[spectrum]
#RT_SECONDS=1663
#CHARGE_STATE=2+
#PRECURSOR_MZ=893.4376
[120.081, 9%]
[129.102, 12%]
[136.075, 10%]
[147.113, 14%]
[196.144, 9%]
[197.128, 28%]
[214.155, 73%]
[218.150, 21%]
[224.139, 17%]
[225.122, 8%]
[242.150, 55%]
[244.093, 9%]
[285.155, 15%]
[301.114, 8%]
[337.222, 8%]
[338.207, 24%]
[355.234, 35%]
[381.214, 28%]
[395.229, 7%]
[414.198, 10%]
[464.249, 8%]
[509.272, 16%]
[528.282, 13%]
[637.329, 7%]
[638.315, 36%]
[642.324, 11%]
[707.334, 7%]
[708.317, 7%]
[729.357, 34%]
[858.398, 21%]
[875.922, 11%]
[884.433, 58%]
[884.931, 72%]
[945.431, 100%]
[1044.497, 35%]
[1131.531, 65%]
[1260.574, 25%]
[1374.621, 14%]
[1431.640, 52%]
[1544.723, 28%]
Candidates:
1. QLLGNESVSESNFYAK: 0.99
Chemical formula: C78H120N20O28
Theoretical neutral mass: 1784.8581 Da
Mass error: +1.4 ppm
Cleavages seen: 14 of 15
Source protein: Prepilin-type N-terminal cleavage/methylation domain-containing protein (Amuc_0394, B2UNC1)
Protein's organism: Akkermansia muciniphila
Precursor neutral mass: 1784.861 Da
Annotated peaks:
945.431,y8
214.155,a2
884.931,precursor-NH3^2
1131.531,y10
884.433,precursor-H2O^2
242.150,b2
1431.640,y13
638.315,b6-NH3
355.234,b3
1044.497,y9
729.357,y6
381.214,y3
1544.723,y14
1260.574,y11
338.207,b3-NH3
218.150,y2
858.398,y7
224.139,b2-H2O
509.272,b5-NH3
285.155,int(LGN)
1374.621,y12
147.113,y1
528.282,y4
129.102,y1-H2O
642.324,y5
136.075,imm(Y)
414.198,int(LGNE)
244.093,int(NE)
120.081,imm(F)
337.222,b3-H2O
225.122,b2-NH3
301.114,int(GNE)
637.329,b6-H2O
395.229,b4-NH3

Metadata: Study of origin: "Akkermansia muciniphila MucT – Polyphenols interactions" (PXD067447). Taxon: Akkermansia muciniphila ATCC BAA-835. Sample conditions: strain: MucT (ATCC BAA-835); material: cells; medium: basal medium; treatment: vehicle control; time: 21 h. The enzyme used for digestion was trypsin. Instrument: Orbitrap Exploris 480 (fragmentation by HCD).